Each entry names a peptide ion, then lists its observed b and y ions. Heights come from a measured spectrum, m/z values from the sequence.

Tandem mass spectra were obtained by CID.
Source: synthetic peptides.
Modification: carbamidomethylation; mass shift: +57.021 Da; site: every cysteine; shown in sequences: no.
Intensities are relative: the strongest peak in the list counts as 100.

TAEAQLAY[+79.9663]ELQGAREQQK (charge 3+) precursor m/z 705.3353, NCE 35
Mz=302.135 intensity=8 assignment=b3
Mz=344.690 intensity=4 assignment=y5++
Mz=373.172 intensity=8 assignment=b4
Mz=380.209 intensity=2 assignment=y6++
Mz=408.720 intensity=12 assignment=y7++
Mz=472.749 intensity=7 assignment=y8++
Mz=501.230 intensity=11 assignment=b5
Mz=532.273 intensity=2 assignment=y4
Mz=593.812 intensity=6 assignment=y10++
Mz=614.314 intensity=11 assignment=b6
Mz=685.352 intensity=6 assignment=b7
Mz=688.374 intensity=13 assignment=y5
Mz=715.327 intensity=29 assignment=y11++
Mz=750.846 intensity=96 assignment=y12++
Mz=791.867 intensity=1 assignment=b14++
Mz=807.388 intensity=100 assignment=y13++
Mz=816.432 intensity=3 assignment=y7
Mz=871.417 intensity=36 assignment=y14++
Mz=906.936 intensity=98 assignment=y15++
Mz=920.417 intensity=3 assignment=b16++
Mz=944.491 intensity=2 assignment=y8
Mz=971.457 intensity=67 assignment=y16++
Mz=984.447 intensity=2 assignment=b17++
Mz=1006.975 intensity=4 assignment=y17++
Mz=1170.508 intensity=1 assignment=b10
Mz=1298.566 intensity=1 assignment=b11

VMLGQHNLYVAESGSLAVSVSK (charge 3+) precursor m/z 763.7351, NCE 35
Mz=234.145 intensity=8 assignment=y2
Mz=333.213 intensity=10 assignment=y3
Mz=420.245 intensity=37 assignment=y4
Mz=447.237 intensity=1 assignment=b8++
Mz=519.314 intensity=30 assignment=y5
Mz=529.280 intensity=13 assignment=b5
Mz=532.285 intensity=3 assignment=y11++
Mz=567.804 intensity=6 assignment=y12++
Mz=578.303 intensity=21 assignment=b10++
Mz=590.351 intensity=46 assignment=y6
Mz=613.821 intensity=22 assignment=b11++
Mz=617.338 intensity=7 assignment=y13++
Mz=666.339 intensity=3 assignment=b6
Mz=678.342 intensity=42 assignment=b12++
Mz=703.435 intensity=17 assignment=y7
Mz=721.858 intensity=56 assignment=b13++
Mz=750.369 intensity=13 assignment=b14++
Mz=755.412 intensity=13 assignment=y15++
Mz=780.382 intensity=2 assignment=b7
Mz=790.467 intensity=21 assignment=y8
Mz=793.885 intensity=16 assignment=b15++
Mz=812.433 intensity=2 assignment=y16++
Mz=847.488 intensity=51 assignment=y9
Mz=850.427 intensity=29 assignment=b16++
Mz=880.963 intensity=3 assignment=y17++
Mz=885.946 intensity=58 assignment=b17++
Mz=893.466 intensity=5 assignment=b8
Mz=934.520 intensity=33 assignment=y10
Mz=935.480 intensity=100 assignment=b18++
Mz=944.992 intensity=3 assignment=y18++
Mz=973.503 intensity=3 assignment=y19++
Mz=978.996 intensity=41 assignment=b19++
Mz=1028.530 intensity=19 assignment=b20++
Mz=1030.045 intensity=8 assignment=y20++
Mz=1056.530 intensity=11 assignment=b9
Mz=1063.563 intensity=23 assignment=y11
Mz=1072.046 intensity=23 assignment=b21++
Mz=1134.600 intensity=12 assignment=y12
Mz=1155.598 intensity=13 assignment=b10
Mz=1226.635 intensity=5 assignment=b11
Mz=1233.668 intensity=3 assignment=y13
Mz=1355.678 intensity=2 assignment=b12

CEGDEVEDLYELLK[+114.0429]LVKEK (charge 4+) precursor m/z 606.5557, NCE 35
Mz=276.155 intensity=1 assignment=y2
Mz=290.081 intensity=2 assignment=b2
Mz=347.102 intensity=1 assignment=b3
Mz=404.250 intensity=2 assignment=y3
Mz=405.255 intensity=2 assignment=y9+++
Mz=429.774 intensity=3 assignment=y6++
Mz=459.610 intensity=8 assignment=y10+++
Mz=462.129 intensity=5 assignment=b4
Mz=486.316 intensity=7 assignment=y7++
Mz=497.304 intensity=10 assignment=y11+++
Mz=503.319 intensity=4 assignment=y4
Mz=535.647 intensity=7 assignment=y12+++
Mz=542.858 intensity=10 assignment=y8++
Mz=578.661 intensity=19 assignment=y13+++
Mz=591.172 intensity=55 assignment=b5
Mz=616.403 intensity=14 assignment=y5
Mz=654.698 intensity=3 assignment=y15+++
Mz=688.911 intensity=100 assignment=y10++
Mz=690.240 intensity=33 assignment=b6
Mz=693.040 intensity=4 assignment=y16+++
Mz=712.047 intensity=4 assignment=y17+++
Mz=716.689 intensity=4 assignment=b17+++
Mz=745.453 intensity=28 assignment=y11++
Mz=759.703 intensity=3 assignment=b18+++
Mz=802.967 intensity=56 assignment=y12++
Mz=819.283 intensity=5 assignment=b7
Mz=858.541 intensity=24 assignment=y6
Mz=867.488 intensity=64 assignment=y13++
Mz=904.406 intensity=1 assignment=b14++
Mz=917.022 intensity=5 assignment=y14++
Mz=934.309 intensity=15 assignment=b8
Mz=960.948 intensity=2 assignment=b15++
Mz=971.625 intensity=1 assignment=y7
Mz=1047.394 intensity=4 assignment=b9

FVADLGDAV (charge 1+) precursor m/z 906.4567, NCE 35
Mz=433.208 intensity=4 assignment=b4
Mz=474.256 intensity=6 assignment=y5
Mz=546.292 intensity=8 assignment=b5
Mz=589.283 intensity=7 assignment=y6
Mz=603.314 intensity=10 assignment=b6
Mz=660.320 intensity=8 assignment=y7
Mz=718.341 intensity=22 assignment=b7
Mz=789.378 intensity=100 assignment=b8

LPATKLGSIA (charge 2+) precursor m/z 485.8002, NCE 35
Mz=211.144 intensity=5 assignment=b2
Mz=282.181 intensity=1 assignment=b3
Mz=383.229 intensity=1 assignment=b4
Mz=384.734 intensity=4 assignment=b8++
Mz=429.258 intensity=100 assignment=y9++
Mz=441.276 intensity=4 assignment=b9++
Mz=460.277 intensity=1 assignment=y5
Mz=511.324 intensity=1 assignment=b5
Mz=588.372 intensity=3 assignment=y6
Mz=689.419 intensity=7 assignment=y7
Mz=760.456 intensity=20 assignment=y8
Mz=768.461 intensity=2 assignment=b8
Mz=857.509 intensity=5 assignment=y9

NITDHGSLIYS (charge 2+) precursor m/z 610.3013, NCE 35
Mz=228.134 intensity=3 assignment=b2
Mz=269.113 intensity=34 assignment=y2
Mz=382.197 intensity=3 assignment=y3
Mz=476.248 intensity=10 assignment=b9++
Mz=495.281 intensity=2 assignment=y4
Mz=557.780 intensity=95 assignment=b10++
Mz=581.268 intensity=2 assignment=b5
Mz=582.313 intensity=3 assignment=y5
Mz=725.321 intensity=4 assignment=b7
Mz=838.405 intensity=13 assignment=b8
Mz=891.421 intensity=1 assignment=y8
Mz=951.489 intensity=100 assignment=b9
Mz=992.468 intensity=15 assignment=y9
Mz=1114.553 intensity=2 assignment=b10

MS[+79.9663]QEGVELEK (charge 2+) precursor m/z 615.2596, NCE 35
Mz=276.155 intensity=16 assignment=y2
Mz=299.046 intensity=9 assignment=b2
Mz=309.179 intensity=4 assignment=y5++
Mz=337.690 intensity=5 assignment=y6++
Mz=389.239 intensity=35 assignment=y3
Mz=402.211 intensity=2 assignment=y7++
Mz=427.105 intensity=24 assignment=b3
Mz=466.240 intensity=7 assignment=y8++
Mz=518.282 intensity=100 assignment=y4
Mz=549.739 intensity=6 assignment=y9++
Mz=556.147 intensity=39 assignment=b4
Mz=617.350 intensity=2 assignment=y5
Mz=674.372 intensity=61 assignment=y6
Mz=712.237 intensity=16 assignment=b6
Mz=803.415 intensity=28 assignment=y7
Mz=841.280 intensity=5 assignment=b7
Mz=931.473 intensity=11 assignment=y8
Mz=954.364 intensity=6 assignment=b8
Mz=1083.406 intensity=10 assignment=b9
Mz=1098.471 intensity=9 assignment=y9